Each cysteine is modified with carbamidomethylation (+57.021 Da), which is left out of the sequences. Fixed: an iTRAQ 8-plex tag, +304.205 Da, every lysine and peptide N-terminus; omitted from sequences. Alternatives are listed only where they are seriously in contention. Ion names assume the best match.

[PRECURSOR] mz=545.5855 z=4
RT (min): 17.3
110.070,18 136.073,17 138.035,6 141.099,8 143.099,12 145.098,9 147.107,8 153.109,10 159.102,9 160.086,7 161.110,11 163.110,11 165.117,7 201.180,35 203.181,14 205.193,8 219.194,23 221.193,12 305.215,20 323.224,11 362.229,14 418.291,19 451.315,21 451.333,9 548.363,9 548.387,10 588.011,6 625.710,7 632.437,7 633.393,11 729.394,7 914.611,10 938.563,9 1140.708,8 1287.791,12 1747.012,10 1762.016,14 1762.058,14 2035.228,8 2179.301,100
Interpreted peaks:
  451.32 y(1) +K
  548.36 y(2) +P
  914.61 y(5) +PIR
  1762.02 y(13)
  588.01 y(13)³⁺
  418.29 b(1) +I
  633.39 b(4) +TGG
  1140.71 y(7)-NH3
  1287.79 y(8)-NH3
  2179.30 precursor
Interpretation: ITGGIEFSRPIRPK
Probability correct: 90%
Mods: only the fixed ones
Elemental formula: C85[13C]14H167N27[15N]2O25
Monoisotopic mass: 2178.3098 Da
Precursor error: +1.4 ppm
Bond coverage: 5 of 13
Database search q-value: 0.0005
Observed mass: 2178.313 Da
Stretches of unproven order: T2-G4, I5-R9, P10-R12

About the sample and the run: Sample: Arachis hypogaea. The protease here was trypsin. The instrument was TripleTOF 5600.